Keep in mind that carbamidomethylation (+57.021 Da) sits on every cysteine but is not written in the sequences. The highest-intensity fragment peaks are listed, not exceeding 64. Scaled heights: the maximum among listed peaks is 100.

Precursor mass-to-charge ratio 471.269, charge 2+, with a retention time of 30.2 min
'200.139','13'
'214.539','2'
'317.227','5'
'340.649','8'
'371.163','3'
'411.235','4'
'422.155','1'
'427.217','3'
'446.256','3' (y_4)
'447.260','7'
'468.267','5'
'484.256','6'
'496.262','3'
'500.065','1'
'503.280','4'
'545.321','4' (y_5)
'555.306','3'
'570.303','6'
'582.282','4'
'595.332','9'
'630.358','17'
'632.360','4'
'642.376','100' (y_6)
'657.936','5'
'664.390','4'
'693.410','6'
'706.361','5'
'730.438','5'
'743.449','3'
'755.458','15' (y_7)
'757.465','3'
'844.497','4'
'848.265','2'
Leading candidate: WLPVEGLK (confidence 95%)
Mods: none; Formula: C46H72N10O11; Protein match: Rieske domain-containing protein (PDIGIT_LOCUS1594, A0A9W4U4B5); Measured neutral mass: 940.523 Da; Residues the ladder does not order: E5-K8

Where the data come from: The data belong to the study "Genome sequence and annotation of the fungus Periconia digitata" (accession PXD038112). Source organism: Periconia digitata. Recorded for this sample: strain: Y3 (CNCM I-4278); material: mycelium. The digestion used trypsin. The instrument was timsTOF Pro.